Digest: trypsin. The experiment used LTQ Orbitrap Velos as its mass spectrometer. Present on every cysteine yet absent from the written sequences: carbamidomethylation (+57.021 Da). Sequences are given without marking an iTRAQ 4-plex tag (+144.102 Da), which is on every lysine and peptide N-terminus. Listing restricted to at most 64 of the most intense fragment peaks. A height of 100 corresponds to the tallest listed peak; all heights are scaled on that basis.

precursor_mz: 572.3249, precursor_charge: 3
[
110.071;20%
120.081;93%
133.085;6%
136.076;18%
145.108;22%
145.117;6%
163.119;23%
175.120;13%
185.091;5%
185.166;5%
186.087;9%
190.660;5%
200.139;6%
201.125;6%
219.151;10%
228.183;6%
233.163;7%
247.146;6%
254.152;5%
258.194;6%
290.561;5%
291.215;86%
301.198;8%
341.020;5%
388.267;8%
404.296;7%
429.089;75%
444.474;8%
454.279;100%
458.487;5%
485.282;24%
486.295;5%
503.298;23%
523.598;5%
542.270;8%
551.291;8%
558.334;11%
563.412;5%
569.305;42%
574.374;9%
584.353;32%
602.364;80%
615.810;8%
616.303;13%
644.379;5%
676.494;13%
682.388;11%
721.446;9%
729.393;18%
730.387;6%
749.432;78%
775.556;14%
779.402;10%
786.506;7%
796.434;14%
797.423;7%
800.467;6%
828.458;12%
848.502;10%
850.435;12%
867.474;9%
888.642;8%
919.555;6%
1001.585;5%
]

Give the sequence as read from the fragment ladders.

Converting the precursor at m/z 572.3249 (3+) to neutral mass gives 1713.953 Da.

Take water plus a proton (19.018) as the start and read the y series from the C-terminus:
y1 291.215: +272.197 = K(+144.10)
y2 454.279: +163.064 = Y
y3 569.305: +115.026 = D
y4 682.388: +113.083 = L/I
y5 796.434: +114.046 = N
y6 867.474: +71.040 = A
What remains between the final y ion and the whole peptide (MH+)? 847.49 = a gap, not read here

Starting from a proton (1.007), the b series reads from the N-terminus:
b1 258.194: +257.187 = L/I with the terminal +144.10
b? 503.298: +245.104 = a gap, not read here
b? 602.364: +99.066 = V
b? 749.432: +147.068 = F
b? 848.502: +99.070 = V

Combined: L[gap 245.104]VFVANLDYK. These steps give only the mass of each gap. L = Leu or Ile.

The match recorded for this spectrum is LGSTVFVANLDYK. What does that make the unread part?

GST weighs 245.101, for the gap of 245.104.
Peptide mass: 1713.955 Da (calculated).

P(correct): 99%
Peak labels:
- 291.215: y1 +K
- 454.279: y2 +Y
- 569.305: y3 +D
- 682.388: y4 +L
- 796.434: y5 +N
- 867.474: y6 +A
- 729.393: y12^2
- 258.194: b1 +L
- 503.298: b4 +GST
- 602.364: b5 +V
- 749.432: b6 +F
- 848.502: b7 +V
- 551.291: y3-H2O
- 779.402: y5-NH3
- 485.282: b4-H2O
- 584.353: b5-H2O
- 186.087: internal AN
- 201.125: internal TV
- 219.151: internal VF-CO
- 247.146: internal VF
- 120.081: imm F
- 136.076: imm Y
- 145.108: whole tag